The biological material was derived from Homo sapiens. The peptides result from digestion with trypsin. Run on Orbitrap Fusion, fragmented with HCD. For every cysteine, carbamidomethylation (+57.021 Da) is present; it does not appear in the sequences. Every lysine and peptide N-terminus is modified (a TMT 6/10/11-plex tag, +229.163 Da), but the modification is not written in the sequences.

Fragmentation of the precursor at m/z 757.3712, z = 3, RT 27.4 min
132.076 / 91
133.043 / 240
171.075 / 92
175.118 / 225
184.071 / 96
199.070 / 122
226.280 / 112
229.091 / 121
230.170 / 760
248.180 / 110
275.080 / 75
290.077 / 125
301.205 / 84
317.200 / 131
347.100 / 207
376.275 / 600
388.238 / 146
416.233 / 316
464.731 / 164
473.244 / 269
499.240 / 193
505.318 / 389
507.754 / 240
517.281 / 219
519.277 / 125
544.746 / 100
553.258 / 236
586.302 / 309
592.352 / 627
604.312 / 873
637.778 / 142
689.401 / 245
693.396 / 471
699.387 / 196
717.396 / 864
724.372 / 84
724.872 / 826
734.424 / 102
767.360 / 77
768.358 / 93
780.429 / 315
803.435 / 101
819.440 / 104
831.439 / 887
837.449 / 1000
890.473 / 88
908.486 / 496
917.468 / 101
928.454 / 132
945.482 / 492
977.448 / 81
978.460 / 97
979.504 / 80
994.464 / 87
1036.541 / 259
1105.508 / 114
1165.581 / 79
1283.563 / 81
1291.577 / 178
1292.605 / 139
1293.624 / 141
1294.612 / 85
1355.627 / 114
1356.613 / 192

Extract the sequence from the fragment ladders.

Neutral precursor mass: 2269.092 Da, from m/z 757.3712 at charge 3+.

Stepping through the y ions from the C-terminus, beginning from water plus a proton (19.018):
y1 376.275: +357.257 = K(+229.16)
y2 505.318: +129.043 = E
y3 592.352: +87.034 = S
y4 693.396: +101.044 = T
y5 780.429: +87.033 = S
y6 837.449: +57.020 = G
y7 908.486: +71.037 = A
y? 1036.541: +128.055 = possibly Q, or A + G (order not shown)
y? 1165.581: +129.040 = E
Step from the last y ion to MH+: 1104.52 = an open gap

Beginning at a proton (1.007), read the b ions from the N-terminus:
b1 301.205: +300.198 = A with the terminal +229.16
b2 416.233: +115.028 = D
b3 517.281: +101.048 = T
b4 604.312: +87.031 = S
b5 717.396: +113.084 = L/I
b6 831.439: +114.043 = N
b7 945.482: +114.043 = N
b8 1105.508: +160.026 = C(+57.02)
b? 1291.577: +186.069 = possibly W, or A + D, or E + G (order not shown)

Joining the ladders at b 1291.577 and y 1036.541: 57.01 = G
Joining the ladders at b 1291.577 and y 908.486: 71.04 = A

Sequence matched: ADTSLNNCEGAAGSTSEK (theoretical mass 2269.090 Da). These steps cannot tell L from I.

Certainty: 99%
Labelled peaks: {"133.043": "imm(C(cam))", "229.091": "NN internal", "230.170": "tag ion", "275.080": "NC internal", "290.077": "CE internal", "301.205": "b1", "347.100": "CEG internal", "376.275": "y1", "388.238": "a2", "416.233": "b2", "505.318": "y2", "517.281": "b3", "586.302": "b4-H2O", "592.352": "y3", "604.312": "b4", "689.401": "a5", "693.396": "y4", "699.387": "b5-H2O", "717.396": "b5", "780.429": "y5", "819.440": "y6-H2O", "831.439": "b6", "837.449": "y6", "890.473": "y7-H2O", "908.486": "y7", "928.454": "b7-NH3", "945.482": "b7", "1036.541": "y9", "1105.508": "b8", "1165.581": "y10", "1291.577": "b10"}